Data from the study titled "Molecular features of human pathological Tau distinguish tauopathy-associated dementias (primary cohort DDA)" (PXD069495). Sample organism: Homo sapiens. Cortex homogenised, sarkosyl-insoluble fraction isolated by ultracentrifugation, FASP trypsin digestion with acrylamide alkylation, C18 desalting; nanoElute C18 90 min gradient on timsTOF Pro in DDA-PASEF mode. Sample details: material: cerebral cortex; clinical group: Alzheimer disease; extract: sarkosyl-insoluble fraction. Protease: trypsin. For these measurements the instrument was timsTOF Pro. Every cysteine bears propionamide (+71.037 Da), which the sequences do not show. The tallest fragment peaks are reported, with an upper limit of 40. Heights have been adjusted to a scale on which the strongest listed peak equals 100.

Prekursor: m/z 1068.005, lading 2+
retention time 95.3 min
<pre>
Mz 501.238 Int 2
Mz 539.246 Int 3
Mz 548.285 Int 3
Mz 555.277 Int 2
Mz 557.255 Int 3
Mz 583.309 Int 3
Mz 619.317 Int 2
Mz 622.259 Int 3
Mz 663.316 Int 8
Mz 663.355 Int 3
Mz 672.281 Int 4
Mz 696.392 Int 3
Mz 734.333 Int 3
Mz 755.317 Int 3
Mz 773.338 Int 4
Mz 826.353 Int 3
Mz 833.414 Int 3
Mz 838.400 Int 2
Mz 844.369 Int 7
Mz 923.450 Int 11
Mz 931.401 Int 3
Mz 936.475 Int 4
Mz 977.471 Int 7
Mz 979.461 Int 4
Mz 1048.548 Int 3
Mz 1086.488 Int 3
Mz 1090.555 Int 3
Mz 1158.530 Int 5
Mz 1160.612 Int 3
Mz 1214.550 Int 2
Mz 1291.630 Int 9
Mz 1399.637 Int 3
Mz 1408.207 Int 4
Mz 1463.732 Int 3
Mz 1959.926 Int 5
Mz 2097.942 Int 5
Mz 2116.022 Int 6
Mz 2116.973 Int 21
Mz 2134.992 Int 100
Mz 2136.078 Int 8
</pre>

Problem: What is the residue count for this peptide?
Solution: 21 residues long.

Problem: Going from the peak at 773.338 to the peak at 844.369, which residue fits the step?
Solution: Here the gap is 71.031, a match for alanine (A) with its residue mass of 71.037.

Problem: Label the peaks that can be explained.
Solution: [(548.29, "y4"), (663.32, "y5"), (833.41, "y7"), (977.47, "y9"), (1090.56, "y10"), (1291.63, "y12"), (1463.73, "y14"), (923.45, "y18^2"), (557.26, "b6"), (672.28, "b7"), (773.34, "b8"), (844.37, "b9"), (931.40, "b10"), (1158.53, "b12"), (539.25, "b6-H2O"), (755.32, "b8-H2O"), (826.35, "b9-H2O"), (2134.99, "prec"), (555.28, "internal PLGDTA")]

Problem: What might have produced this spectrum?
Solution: SSDPLGDTASNLGSAVDELMR
ID confidence: 0.99

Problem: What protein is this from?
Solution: E3 ubiquitin-protein ligase HUWE1 (HUWE1, Q7Z6Z7), residues 648 to 668.

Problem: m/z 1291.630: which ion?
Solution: Ion: y12. m/z: 1291.630. Corresponds to the last 12 residues (SNLGSAVDELMR), charge 1+.